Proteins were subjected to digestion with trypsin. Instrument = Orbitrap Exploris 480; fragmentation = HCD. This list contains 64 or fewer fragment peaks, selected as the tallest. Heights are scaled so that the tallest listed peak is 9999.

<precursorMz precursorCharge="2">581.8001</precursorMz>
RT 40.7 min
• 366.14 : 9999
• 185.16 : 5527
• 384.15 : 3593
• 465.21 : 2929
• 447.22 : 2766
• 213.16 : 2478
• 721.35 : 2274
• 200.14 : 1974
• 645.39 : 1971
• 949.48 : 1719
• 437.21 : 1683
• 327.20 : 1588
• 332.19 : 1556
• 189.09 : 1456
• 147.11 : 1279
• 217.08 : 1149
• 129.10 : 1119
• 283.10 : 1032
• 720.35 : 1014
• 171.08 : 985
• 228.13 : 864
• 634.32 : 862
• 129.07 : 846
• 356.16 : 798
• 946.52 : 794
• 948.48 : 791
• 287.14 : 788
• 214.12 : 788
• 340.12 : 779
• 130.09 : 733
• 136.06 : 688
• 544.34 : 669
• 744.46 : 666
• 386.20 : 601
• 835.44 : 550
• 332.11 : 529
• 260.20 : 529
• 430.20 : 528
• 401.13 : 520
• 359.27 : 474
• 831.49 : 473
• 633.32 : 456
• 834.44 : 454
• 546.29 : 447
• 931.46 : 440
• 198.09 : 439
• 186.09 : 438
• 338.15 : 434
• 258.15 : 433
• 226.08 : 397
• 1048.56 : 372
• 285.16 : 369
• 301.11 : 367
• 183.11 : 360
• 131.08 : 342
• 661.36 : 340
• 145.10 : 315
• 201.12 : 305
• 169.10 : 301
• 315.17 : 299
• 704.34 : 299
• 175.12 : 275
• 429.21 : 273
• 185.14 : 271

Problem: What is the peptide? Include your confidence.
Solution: TDN[Deamidated]SVTGQVLK
Posterior probability: 99%

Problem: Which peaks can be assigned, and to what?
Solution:
* 147.11 = y1
* 260.20 = y2
* 359.27 = y3
* 544.34 = y5
* 645.39 = y6
* 744.46 = y7
* 831.49 = y8
* 946.52 = y9
* 217.08 = b2
* 332.11 = b3
* 129.10 = y1-H2O
* 130.09 = y1-NH3
* 401.13 = b4-H2O
* 189.09 = a2

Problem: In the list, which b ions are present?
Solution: b2 and b3.

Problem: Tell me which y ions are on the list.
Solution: y1, y2, y3, y5, y6, y7, y8 and y9.